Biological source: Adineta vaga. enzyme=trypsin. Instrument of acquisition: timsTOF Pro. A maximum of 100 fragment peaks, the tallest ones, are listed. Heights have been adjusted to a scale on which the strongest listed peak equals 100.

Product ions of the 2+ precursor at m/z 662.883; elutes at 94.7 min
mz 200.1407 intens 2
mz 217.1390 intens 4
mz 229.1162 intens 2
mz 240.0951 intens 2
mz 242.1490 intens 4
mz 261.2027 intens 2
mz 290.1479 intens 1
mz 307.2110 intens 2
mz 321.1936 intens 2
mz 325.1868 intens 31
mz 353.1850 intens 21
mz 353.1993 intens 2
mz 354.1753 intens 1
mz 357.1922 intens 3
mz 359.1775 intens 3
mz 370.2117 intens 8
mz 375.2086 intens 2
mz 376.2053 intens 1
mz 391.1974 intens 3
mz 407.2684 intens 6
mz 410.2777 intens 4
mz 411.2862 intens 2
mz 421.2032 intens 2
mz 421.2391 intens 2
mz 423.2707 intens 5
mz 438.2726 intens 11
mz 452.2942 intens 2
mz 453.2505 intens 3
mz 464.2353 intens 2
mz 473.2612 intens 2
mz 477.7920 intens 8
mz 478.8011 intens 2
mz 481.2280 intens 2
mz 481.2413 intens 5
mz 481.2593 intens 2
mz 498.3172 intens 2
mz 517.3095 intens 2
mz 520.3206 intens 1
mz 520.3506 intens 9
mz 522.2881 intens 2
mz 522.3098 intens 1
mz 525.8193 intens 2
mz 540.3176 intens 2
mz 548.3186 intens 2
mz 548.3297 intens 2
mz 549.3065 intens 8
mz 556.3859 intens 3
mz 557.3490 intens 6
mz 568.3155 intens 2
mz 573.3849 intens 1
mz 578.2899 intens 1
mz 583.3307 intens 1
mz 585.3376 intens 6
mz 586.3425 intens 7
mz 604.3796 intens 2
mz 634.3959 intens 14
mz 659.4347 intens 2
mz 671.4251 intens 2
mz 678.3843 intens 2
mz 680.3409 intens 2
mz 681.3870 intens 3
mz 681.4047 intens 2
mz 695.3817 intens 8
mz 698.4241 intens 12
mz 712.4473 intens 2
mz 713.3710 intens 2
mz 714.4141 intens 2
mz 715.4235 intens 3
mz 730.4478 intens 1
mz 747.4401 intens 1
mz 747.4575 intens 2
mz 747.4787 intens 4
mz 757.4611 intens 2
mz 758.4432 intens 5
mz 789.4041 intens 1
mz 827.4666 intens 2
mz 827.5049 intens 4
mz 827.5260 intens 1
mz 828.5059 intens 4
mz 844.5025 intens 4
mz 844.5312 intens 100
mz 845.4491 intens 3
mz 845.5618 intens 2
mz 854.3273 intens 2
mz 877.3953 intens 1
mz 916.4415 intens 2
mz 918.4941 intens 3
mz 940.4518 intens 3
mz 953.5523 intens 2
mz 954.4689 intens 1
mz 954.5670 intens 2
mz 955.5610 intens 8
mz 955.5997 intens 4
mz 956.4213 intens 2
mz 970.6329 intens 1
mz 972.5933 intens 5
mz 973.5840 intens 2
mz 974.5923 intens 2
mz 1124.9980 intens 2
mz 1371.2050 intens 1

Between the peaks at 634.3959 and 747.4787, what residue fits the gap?
Difference 113.0828, in line with leucine or isoleucine (L/I) (residue mass 113.0841).

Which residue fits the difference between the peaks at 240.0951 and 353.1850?
With a residue mass of 113.0841, leucine or isoleucine (L/I) matches the gap of 113.0899.

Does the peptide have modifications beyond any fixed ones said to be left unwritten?
Affirmative: cyclisation to pyroglutamate on the N-terminus.

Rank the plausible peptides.
(pyro)-QGALQPLNIFLK (99%)

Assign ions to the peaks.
{"y7": 844.5312, "a4": 325.1868, "b4": 353.1850, "y5": 634.3959, "int. PLNIFL": 698.4241, "int. PLNI": 438.2726, "y4": 520.3506, "int. GALQ": 370.2117, "y8-NH3": 955.5610, "y3": 407.2684, "int. PLNIF": 585.3376, "y8": 972.5933, "b5": 481.2413, "y6": 747.4787, "y7-NH3 isotope": 828.5059, "int. LQ": 242.1490, "y7-NH3": 827.5049, "b9": 918.4941, "b3": 240.0951, "y6-NH3": 730.4478, "b6": 578.2899}